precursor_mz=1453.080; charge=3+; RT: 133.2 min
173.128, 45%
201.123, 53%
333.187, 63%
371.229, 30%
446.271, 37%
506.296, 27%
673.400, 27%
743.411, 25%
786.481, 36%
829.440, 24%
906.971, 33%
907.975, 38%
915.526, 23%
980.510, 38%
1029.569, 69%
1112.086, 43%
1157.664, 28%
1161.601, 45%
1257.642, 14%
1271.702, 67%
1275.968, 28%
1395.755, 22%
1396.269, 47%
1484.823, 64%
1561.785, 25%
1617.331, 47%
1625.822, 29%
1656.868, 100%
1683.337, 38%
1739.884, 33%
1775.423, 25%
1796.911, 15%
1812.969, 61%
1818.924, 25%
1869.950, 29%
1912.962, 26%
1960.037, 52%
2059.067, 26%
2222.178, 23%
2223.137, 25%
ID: SLLGYSTSALDQTDDKLLDVYVFGVGDNVNKNELNLIASR
Assignment confidence: 90%
Could also be: none in contention
Modified residues: none | Formula: C191H306N50O66 | Theoretical neutral mass: 4356.2125 Da | Protein match: C3/C5 convertase (si:ch1073-280e3.1, A0A1S3NRD5) | Organism: Salmo salar | Measured neutral mass: 4356.218 Da
Fragment annotation: 173.128 a2, 201.123 b2, 333.187 y3, 371.229 b4, 446.271 y4, 673.400 y6, 786.481 y7, 906.971 y17^2, 915.526 y8, 980.510 y18^2, 1029.569 y9, 1157.664 y10, 1271.702 y11, 1395.755 y25^2, 1484.823 y13, 1656.868 y15, 1812.969 y17, 1960.037 y18, 2059.067 y19, 2222.178 y20

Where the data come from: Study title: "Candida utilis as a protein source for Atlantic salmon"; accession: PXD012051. Biological source: Salmo salar. Proteolysis was carried out with trypsin. What were the spectra measured on? Q Exactive.